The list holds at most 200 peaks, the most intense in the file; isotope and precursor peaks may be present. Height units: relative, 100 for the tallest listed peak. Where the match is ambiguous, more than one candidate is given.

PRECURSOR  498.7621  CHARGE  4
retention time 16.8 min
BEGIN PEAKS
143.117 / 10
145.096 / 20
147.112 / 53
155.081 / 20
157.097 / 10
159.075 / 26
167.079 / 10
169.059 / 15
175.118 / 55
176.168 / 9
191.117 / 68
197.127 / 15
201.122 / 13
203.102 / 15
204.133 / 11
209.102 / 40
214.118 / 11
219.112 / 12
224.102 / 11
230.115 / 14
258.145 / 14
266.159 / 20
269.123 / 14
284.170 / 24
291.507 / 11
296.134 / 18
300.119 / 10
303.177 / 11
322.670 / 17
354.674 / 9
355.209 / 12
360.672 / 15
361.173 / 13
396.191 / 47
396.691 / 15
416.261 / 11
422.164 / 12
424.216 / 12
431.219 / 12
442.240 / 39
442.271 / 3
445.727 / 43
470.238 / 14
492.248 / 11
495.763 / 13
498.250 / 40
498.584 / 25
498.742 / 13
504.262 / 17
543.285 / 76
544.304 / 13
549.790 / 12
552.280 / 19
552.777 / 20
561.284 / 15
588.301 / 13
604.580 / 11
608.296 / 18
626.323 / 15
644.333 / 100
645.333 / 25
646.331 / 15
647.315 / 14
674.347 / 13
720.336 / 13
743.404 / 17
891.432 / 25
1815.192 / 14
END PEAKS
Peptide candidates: {"QGTQVSHAVVNAGVTTSAHK": "fairly confident, 90%"}
Theoretical neutral mass: 1991.0185 Da | Mass error: +0.4 ppm | Bond coverage: 9 of 19 | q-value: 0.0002 | Protein's organism: Phaeodactylum tricornutum | Measured neutral mass: 1991.019 Da | Residues the ladder does not order: Q1-V10, A12-G13
Fragment ions: 147.112 = y1, 157.097 = internal-GV, 159.075 = internal-GT, 169.059 = b2-NH3, 201.122 = internal-VT, 203.102 = internal-TT, 209.102 = internal-HA, 214.118 = internal-VN, 230.115 = internal-TQ, 258.145 = internal-GVT, 266.159 = y2-H2O, 269.123 = b3-H2O, 284.170 = y2, 296.134 = internal-SHA, 322.670 = y6^2+, 355.209 = y3, 360.672 = b7-H2O^2+, 361.173 = b7-H2O^2+ isotope, 396.191 = b8-H2O^2+, 396.691 = b8-H2O^2+ isotope, 442.240 = y4, 445.727 = b9-H2O^2+, 504.262 = b10^2+, 543.285 = y5, 552.280 = b11-H2O^2+, 552.777 = b11-NH3^2+, 561.284 = b11^2+, 626.323 = y6-H2O, 644.333 = y6, 645.333 = y6 isotope, 646.331 = y6 2nd isotope, 720.336 = b7-H2O, 743.404 = y7, 891.432 = b9-NH3

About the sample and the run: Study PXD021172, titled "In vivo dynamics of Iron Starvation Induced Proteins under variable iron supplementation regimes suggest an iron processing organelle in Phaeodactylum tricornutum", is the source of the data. The sample analysed here came from Phaeodactylum tricornutum. The sample: material: cells. Peptides were produced with trypsin as the protease. Instrument of acquisition: Q Exactive Plus.